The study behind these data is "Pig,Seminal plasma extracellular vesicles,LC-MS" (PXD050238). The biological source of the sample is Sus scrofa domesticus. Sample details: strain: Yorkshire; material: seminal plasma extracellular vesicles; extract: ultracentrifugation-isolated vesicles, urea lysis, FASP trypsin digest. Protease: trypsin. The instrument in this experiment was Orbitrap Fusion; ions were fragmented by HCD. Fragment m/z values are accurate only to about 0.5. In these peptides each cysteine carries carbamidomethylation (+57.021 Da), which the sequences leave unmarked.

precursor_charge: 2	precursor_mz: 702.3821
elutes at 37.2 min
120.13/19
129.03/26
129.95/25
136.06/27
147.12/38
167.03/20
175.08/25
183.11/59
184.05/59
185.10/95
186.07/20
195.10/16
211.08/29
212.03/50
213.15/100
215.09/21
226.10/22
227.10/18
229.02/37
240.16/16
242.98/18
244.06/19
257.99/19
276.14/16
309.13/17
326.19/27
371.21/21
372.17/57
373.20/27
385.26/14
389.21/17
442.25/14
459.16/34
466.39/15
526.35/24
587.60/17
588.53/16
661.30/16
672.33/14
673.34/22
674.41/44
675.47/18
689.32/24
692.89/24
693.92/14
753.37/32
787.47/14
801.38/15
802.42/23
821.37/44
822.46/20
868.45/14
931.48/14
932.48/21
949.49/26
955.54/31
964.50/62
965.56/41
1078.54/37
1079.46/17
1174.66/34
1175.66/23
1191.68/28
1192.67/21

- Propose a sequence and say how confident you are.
  1. LVLEQFSQSPQK | confident

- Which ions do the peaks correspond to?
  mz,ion
120.13,imm F
147.12,y1
185.10,a2
195.10,b2-H2O
213.15,b2
326.19,b3
372.17,y3
442.25,y4-NH3
459.16,y4
674.41,y6
675.47,y6 isotope
821.37,y7
822.46,y7 isotope
931.48,y8-H2O
932.48,y8-NH3
949.49,y8
1078.54,y9
1079.46,y9 isotope
1191.68,y10
1192.67,y10 isotope